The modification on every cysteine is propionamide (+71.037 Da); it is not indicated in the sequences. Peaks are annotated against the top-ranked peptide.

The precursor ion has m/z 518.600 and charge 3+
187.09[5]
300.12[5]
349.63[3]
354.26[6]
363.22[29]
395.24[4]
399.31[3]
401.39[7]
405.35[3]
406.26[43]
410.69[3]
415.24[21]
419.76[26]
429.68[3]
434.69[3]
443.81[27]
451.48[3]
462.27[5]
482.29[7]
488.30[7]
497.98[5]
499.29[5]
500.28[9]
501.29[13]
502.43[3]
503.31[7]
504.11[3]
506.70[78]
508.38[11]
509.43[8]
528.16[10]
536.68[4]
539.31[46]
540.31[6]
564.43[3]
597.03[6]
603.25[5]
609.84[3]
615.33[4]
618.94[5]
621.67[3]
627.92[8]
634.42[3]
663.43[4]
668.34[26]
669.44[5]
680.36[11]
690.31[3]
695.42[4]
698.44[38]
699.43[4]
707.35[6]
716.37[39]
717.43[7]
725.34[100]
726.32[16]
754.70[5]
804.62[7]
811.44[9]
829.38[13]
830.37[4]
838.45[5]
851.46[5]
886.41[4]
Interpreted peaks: 725.34: y7 | 539.31: y5 | 406.26: b7-H2O++ | 716.37: b6 | 698.44: b6-H2O | 363.22: y7++ | 443.81: b8++ | 668.34: y6 | 419.76: y8++ | 415.24: b7++ | 726.32: y7 M+1 | 829.38: b7 | 508.38: b9++ | 500.28: a4 | 811.44: b7-H2O | 627.92: y12++ | 717.43: b6 M+1 | 482.29: y4 | 707.35: y7-H2O | 540.31: y5 M+1 | 838.45: y8 | 300.12: b2 | 669.44: y6 M+1 | 886.41: b8 | 830.37: b7 M+1 | 615.33: b5 | 699.43: b6-H2O M+1 | 395.24: y3 | 399.31: b3
Likeliest peptide: IWVESTLGEGSTFK, near certain

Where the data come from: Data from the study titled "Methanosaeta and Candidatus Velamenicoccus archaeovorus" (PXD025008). Recorded for this sample: run type: fraction series; organism: Methanosaeta and Candidatus Velamenicoccus archaeovorus (enrichment culture); material: cells; medium: methanogenic medium with limonene as carbon source; extract: 10 000 S pellet (10kS cells); fraction: gel slice 02. enzyme=trypsin. Peptides were fragmented with CID and the spectra were recorded on LTQ Orbitrap Velos. Fragment m/z values are accurate only to about 0.5.